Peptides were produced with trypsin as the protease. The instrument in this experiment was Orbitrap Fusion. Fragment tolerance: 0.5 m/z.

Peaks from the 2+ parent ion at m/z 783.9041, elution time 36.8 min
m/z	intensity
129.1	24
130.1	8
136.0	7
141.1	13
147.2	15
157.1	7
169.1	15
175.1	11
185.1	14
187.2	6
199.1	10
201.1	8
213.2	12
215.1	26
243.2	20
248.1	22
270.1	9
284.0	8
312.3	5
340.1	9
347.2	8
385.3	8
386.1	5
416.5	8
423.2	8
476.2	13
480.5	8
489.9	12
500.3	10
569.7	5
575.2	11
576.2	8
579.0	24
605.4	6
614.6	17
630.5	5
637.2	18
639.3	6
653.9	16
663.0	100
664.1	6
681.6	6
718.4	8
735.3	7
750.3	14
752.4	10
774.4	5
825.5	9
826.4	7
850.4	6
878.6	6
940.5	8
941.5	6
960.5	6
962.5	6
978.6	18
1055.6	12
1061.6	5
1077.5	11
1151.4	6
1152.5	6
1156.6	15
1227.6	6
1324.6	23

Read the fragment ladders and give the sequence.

Precursor: m/z 783.9041; charge: 2+; neutral mass: 1565.794 Da.

y ladder (C-terminus first), start = water + proton (19.018):
y1 147.2: +128.2 = K/Q
y2 248.1: +100.9 = T
y3 347.2: +99.1 = V
y4 476.2: +129.0 = E
y5 575.2: +99.0 = V
y7 825.5: +250.3 = tentatively H + L/I, or S + Y, order unknown
y8 940.5: +115.0 = D
y9 1055.6: +115.1 = D
y10 1156.6: +101.0 = T
y11 1227.6: +71.0 = A
y12 1324.6: +97.0 = P
The gap from the last y ion to the whole peptide (MH+) is 242.2, which corresponds to tentatively E + L/I, or K/Q + N, order unknown

b ladder as read from the N-terminus, with a proton (1.007) as the base:
b2 243.2: +242.2 = tentatively E + L/I, or K/Q + N, order unknown
b3 340.1: +96.9 = P

What the steps support is (242.2 Da)PATDD(250.3 Da)VEVT(K/Q); they leave the rest open.

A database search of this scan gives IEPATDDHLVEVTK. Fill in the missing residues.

IE weighs 242.127, for the gap of 242.2.
HL weighs 250.143, for the gap of 250.3.
Calculated mass 1565.794 Da; observed 1565.794 Da.

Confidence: 99%
Identified fragments: y1-H2O (129.1), y1 (147.2), a2 (215.1), b2 (243.2), y2 (248.1), a3 (312.3), b3 (340.1), y3 (347.2), y4 (476.2), y5 (575.2), y10 2+ (579.0), y11-H2O 2+ (605.4), y11 2+ (614.6), y12-H2O 2+ (653.9), y12 2+ (663.0), y13-H2O 2+ (718.4), y7 (825.5), y8 (940.5), y8 13C (941.5), y9 (1055.6), y10 (1156.6), y11 (1227.6), y12 (1324.6)